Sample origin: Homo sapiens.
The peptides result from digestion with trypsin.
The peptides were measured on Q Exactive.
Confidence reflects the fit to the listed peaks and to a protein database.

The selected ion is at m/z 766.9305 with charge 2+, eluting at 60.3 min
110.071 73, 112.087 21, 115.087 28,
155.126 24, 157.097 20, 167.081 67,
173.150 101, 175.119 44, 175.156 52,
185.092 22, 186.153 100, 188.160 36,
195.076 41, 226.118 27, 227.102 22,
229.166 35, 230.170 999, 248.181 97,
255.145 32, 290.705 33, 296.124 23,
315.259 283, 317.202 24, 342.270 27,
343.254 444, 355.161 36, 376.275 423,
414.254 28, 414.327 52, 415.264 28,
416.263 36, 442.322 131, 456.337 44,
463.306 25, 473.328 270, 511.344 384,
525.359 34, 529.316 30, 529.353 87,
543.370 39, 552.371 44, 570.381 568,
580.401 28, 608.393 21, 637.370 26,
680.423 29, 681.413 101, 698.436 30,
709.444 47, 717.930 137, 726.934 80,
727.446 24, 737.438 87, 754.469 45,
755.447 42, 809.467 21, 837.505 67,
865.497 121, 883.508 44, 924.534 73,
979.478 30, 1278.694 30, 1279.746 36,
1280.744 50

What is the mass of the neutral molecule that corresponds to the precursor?
The expression (m/z − 1.00728) × 2 evaluates to 1531.846 Da.

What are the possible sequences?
{"[TMT6plex]-LVS[Phospho]PEQPPK[TMT6plex]": 0.99}

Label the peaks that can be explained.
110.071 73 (?), 112.087 21 (?), 115.087 28 (?),
155.126 24 (?), 157.097 20 (?), 167.081 67 (?),
173.150 101 (?), 175.119 44 (?), 175.156 52 (?),
185.092 22 (?), 186.153 100 (?), 188.160 36 (?),
195.076 41 (?), 226.118 27 (internal-QP), 227.102 22 (internal-PE),
229.166 35 (?), 230.170 999 (whole tag), 248.181 97 (?),
255.145 32 (?), 290.705 33 (?), 296.124 23 (?),
315.259 283 (a1+), 317.202 24 (?), 342.270 27 (?),
343.254 444 (b1+), 355.161 36 (internal-PEQ), 376.275 423 (y1+),
414.254 28 (?), 414.327 52 (a2+), 415.264 28 (?),
416.263 36 (?), 442.322 131 (b2+), 456.337 44 (?),
463.306 25 (?), 473.328 270 (y2+), 511.344 384 (b3-H3PO4+),
525.359 34 (?), 529.316 30 (?), 529.353 87 (?),
543.370 39 (?), 552.371 44 (y3-H2O+), 570.381 568 (y3+),
580.401 28 (?), 608.393 21 (b4-H3PO4+), 637.370 26 (?),
680.423 29 (?), 681.413 101 (y4-NH3+), 698.436 30 (y4+),
709.444 47 (?), 717.930 137 (?), 726.934 80 (?),
727.446 24 (?), 737.438 87 (b5-H3PO4+), 754.469 45 (?),
755.447 42 (?), 809.467 21 (y5-H2O+), 837.505 67 (?),
865.497 121 (b6-H3PO4+), 883.508 44 (?), 924.534 73 (y6+),
979.478 30 (?), 1278.694 30 (?), 1279.746 36 (?),
1280.744 50 (?)